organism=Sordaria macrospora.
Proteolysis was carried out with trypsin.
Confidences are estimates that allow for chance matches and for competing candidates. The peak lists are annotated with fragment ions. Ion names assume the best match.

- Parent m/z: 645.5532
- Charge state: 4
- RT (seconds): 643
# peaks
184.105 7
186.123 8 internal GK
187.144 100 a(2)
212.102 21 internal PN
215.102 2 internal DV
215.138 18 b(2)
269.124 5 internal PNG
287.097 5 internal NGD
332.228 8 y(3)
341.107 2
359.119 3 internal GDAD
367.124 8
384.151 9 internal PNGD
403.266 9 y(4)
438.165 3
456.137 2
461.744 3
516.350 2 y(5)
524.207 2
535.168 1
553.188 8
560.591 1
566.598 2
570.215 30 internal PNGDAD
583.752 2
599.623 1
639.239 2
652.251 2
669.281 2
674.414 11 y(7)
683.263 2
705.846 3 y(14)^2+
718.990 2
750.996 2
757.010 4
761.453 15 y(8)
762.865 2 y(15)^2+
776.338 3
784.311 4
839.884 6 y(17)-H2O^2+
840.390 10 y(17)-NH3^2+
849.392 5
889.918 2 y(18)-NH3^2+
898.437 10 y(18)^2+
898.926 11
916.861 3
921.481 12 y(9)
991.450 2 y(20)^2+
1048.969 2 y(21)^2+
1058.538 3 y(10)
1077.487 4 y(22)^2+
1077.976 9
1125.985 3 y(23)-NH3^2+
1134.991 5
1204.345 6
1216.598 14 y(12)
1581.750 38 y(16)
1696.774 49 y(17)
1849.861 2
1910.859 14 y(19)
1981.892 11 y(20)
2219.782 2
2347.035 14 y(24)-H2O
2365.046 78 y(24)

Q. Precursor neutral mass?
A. 2578.184 Da, found by subtracting 1.00728 from the m/z and multiplying the difference by 4.

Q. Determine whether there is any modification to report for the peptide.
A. Yes, specifically carbamidomethylation on C18.

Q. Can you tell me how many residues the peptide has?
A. The peptide is 26 residues long.

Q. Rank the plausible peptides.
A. TIPNGDADVDGNGHGTHC(+57.02)SGTIAGKK, probability 99%

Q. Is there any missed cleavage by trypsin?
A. Missed after K25; count 1.

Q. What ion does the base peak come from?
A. Ion: a(2). m/z: 187.144. Corresponds to the first 2 residues (TI), charge 1+, minus CO.